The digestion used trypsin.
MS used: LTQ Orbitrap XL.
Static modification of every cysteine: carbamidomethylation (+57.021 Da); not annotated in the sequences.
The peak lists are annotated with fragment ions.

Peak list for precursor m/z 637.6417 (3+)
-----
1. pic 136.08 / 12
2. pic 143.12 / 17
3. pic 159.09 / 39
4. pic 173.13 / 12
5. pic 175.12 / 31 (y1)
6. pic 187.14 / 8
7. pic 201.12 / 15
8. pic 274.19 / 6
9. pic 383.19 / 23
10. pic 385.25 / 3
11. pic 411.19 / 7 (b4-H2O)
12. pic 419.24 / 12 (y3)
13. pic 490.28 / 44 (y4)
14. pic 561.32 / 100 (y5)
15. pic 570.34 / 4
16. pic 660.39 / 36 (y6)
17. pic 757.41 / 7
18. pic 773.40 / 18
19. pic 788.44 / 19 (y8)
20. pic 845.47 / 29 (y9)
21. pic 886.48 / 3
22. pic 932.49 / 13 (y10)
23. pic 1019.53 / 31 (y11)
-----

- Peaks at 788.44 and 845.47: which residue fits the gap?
  The gap is 57.03, which matches glycine (G), residue mass 57.02.

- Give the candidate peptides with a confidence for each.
  EEGIFCGVSSGGAVAAMLR (very strong, 99%)

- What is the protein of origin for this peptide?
  Cysteine synthase (cysM, Q88MC0), residues 251 to 269.

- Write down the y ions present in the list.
  y1, y3, y4, y5, y6, y8, y9, y10 and y11.

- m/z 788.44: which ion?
  The signal at m/z 788.44 is annotated y8: the last 8 residues (GAVAAMLR), charge 1+.